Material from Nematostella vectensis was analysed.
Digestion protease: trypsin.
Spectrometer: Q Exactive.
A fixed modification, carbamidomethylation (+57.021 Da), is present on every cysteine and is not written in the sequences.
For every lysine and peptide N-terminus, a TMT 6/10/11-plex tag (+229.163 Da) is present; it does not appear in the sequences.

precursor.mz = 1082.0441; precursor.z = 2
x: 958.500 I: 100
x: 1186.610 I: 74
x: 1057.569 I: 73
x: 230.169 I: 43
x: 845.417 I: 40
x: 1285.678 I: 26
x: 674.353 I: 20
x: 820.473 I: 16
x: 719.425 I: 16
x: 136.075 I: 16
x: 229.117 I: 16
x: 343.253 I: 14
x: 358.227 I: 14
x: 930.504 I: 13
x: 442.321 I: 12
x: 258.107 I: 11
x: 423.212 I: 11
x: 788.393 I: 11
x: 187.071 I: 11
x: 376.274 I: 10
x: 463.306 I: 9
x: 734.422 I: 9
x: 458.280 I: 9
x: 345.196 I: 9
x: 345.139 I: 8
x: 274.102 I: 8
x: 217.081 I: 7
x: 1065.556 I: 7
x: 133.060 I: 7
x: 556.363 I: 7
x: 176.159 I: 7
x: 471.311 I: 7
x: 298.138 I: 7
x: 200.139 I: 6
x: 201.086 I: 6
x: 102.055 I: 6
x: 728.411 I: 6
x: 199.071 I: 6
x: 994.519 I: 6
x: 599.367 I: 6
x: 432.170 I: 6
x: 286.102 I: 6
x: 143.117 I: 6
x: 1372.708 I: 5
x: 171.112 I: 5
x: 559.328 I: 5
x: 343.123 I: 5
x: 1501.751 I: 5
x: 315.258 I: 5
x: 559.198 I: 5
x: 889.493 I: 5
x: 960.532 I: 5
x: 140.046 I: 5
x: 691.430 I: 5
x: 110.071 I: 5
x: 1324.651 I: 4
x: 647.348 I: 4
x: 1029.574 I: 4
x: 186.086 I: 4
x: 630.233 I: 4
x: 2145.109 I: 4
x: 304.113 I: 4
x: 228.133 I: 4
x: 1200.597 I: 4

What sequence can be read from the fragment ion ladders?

Precursor m/z 1082.0441, charge 2+, neutral mass 2162.074 Da.

b ladder (N-terminus first), start = proton (1.007):
b1 345.196: +344.189 = D with the terminal +229.16
b2 458.280: +113.084 = L/I
b3 559.328: +101.048 = T
b4 674.353: +115.025 = D
b5 788.393: +114.040 = N
b6 845.417: +57.024 = G
b7 958.500: +113.083 = L/I
b8 1057.569: +99.069 = V
b9 1186.610: +129.041 = E
b10 1285.678: +99.068 = V
b11 1372.708: +87.030 = S
b12 1501.751: +129.043 = E
What remains between the final b ion and the whole peptide (MH+, less water)? 643.32 = a stretch that the mass alone does not identify

Sequence with mass gaps: DLTDNGLVEVSE<gap 643.32>. Mass does not tell L from I, so L stands for either.

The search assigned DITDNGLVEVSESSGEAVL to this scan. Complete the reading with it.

The gap of 643.32 is SSGEAVL, calculated 643.318.
The whole peptide comes to 2162.079 Da, against 2162.074 measured.

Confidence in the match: 99%
Matched peaks: 102.055 (E immonium), 143.117 (int GL-CO), 171.112 (int GL), 187.071 (int GE), 199.071 (int TD-H2O), 201.086 (int EA), 217.081 (int TD), 229.117 (int VE), 230.169 (intact tag), 258.107 (int GEA), 274.102 (int SGE), 286.102 (int SES-H2O), 304.113 (int SES), 345.139 (int SGEA), 345.196 (b1), 458.280 (b2), 559.328 (b3), 674.353 (b4), 788.393 (b5), 845.417 (b6), 930.504 (a7), 958.500 (b7), 1029.574 (a8), 1057.569 (b8), 1186.610 (b9), 1285.678 (b10), 1372.708 (b11), 1501.751 (b12)